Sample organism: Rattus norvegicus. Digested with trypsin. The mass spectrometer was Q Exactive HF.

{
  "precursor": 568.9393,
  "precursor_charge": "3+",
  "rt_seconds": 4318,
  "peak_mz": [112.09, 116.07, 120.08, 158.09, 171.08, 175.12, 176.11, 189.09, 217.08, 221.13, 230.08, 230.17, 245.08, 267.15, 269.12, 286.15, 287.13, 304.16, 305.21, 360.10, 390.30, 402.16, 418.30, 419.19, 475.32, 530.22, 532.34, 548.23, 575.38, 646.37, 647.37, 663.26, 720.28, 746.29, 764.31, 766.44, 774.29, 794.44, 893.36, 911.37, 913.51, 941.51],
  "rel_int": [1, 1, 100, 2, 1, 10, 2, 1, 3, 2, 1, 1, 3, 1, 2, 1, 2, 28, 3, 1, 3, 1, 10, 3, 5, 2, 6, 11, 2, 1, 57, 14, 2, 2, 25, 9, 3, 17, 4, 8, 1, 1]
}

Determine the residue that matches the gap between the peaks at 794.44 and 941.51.
The peaks are 147.07 apart, matching phenylalanine (F) with residue mass 147.07.

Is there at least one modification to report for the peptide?
Yes. To be listed: a TMTpro tag on the N-terminus.

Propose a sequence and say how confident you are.
(tmtpro)-LGGDFFTDEDER
Match confidence: 0.99
Other possibilities: n/a

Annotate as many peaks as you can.
Imm-F at 120.08, b4 at 647.37, y2 at 304.16, y6 at 764.31, b5 at 794.44, y5 at 663.26, y4 at 548.23, b1 at 418.30, y1 at 175.12, a5 at 766.44, y7 at 911.37, b3 at 532.34, b2 at 475.32, y7-H2O at 893.36, y3 at 419.19, int TD at 217.08, whole tag at 305.21, int DE at 245.08, a1 at 390.30, y6-H2O at 746.29, y1-NH3 at 158.09, y4-H2O at 530.22, y2-NH3 at 287.13, y2-H2O at 286.15, y3-NH3 at 402.16, a6 at 913.51, b6 at 941.51, Imm-R-NH3 at 112.09, int DED at 360.10, int GGD at 230.08, int TD-CO at 189.09

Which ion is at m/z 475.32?
For m/z 475.32, the assignment is b2: the first 2 residues (LG), charge 1+.

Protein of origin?
cGMP-dependent 3',5'-cyclic phosphodiesterase (Pde2a, Q01062), residues 341 to 352.